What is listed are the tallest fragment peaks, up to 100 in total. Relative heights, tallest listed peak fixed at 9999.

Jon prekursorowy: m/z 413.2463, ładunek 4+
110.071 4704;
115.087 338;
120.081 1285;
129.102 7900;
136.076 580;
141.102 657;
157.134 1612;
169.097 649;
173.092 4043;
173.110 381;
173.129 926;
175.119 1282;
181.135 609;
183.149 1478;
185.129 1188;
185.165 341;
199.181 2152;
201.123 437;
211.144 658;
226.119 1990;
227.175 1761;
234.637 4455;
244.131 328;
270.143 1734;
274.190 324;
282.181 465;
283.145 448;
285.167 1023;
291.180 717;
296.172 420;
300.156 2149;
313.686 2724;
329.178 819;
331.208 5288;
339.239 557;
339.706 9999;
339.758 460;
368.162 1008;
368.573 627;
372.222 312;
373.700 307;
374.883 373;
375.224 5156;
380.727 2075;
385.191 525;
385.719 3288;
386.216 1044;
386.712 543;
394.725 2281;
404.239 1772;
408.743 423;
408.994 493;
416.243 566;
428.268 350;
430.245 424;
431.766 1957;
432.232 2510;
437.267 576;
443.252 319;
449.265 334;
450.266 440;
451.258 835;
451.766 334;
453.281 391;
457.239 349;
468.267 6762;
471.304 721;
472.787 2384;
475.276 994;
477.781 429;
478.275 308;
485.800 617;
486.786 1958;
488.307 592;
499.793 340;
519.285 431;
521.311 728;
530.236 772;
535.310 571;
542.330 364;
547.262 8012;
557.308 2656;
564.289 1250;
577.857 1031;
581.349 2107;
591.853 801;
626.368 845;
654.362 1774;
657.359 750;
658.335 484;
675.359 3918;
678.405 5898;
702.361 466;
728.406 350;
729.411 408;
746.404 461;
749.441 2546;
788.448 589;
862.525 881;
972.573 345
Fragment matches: 175.12 [y1 +R], 274.19 [y2 +V], 331.21 [y3 +G], 468.27 [y4 +H], 234.64 [y4^2], 581.35 [y5 +L], 291.18 [y5^2], 678.41 [y6 +P], 339.71 [y6^2], 749.44 [y7 +A], 375.22 [y7^2], 862.53 [y8 +L], 431.77 [y8^2], 488.31 [y9^2 +L], 368.57 [y10^3 +K], 285.17 [b3 +RAG], 432.23 [b4 +F], 547.26 [b5 +D], 675.36 [b6 +K], 788.45 [b7 +L], 394.73 [b7^2], 486.79 [b9^2 +LA], 535.31 [b10^2 +P], 591.85 [b11^2 +L], 530.24 [b5-17], 658.34 [b6-17], 329.18 [b6-18^2], 385.72 [b7-18^2], 477.78 [b9-18^2], 478.28 [b9-17^2], 404.24 [a4], 408.74 [p-18^4], 141.10 [internal AP-28], 157.13 [internal LA-28], 169.10 [internal AP], 183.15 [internal PL-28], 185.13 [internal LA], 199.18 [internal LL-28], 211.14 [internal PL], 227.18 [internal LL], 244.13 [internal DK], 282.18 [internal LAP], 110.07 [H immonium], 120.08 [F immonium], 408.99 [p-18^4+i]
Ranked matches:
1. RAGFDKLLAPLHGVR: confident
Elemental formula: C75H124N24O18 | Calculated mass: 1648.9525 Da | Share of listed intensity explained: 64% | From protein: 2-C-methyl-D-erythritol 4-phosphate cytidylyltransferase (Amuc_0068, B2ULC4) | Protein's organism: Akkermansia muciniphila | Stretches of unproven order: R1-G3

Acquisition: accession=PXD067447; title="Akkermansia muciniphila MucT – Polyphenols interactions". The material is from Akkermansia muciniphila ATCC BAA-835. The sample: strain: MucT (ATCC BAA-835); material: cells; medium: basal medium; treatment: vehicle control; time: 21 h. Protein cleavage by trypsin. Measured on Orbitrap Exploris 480 (HCD).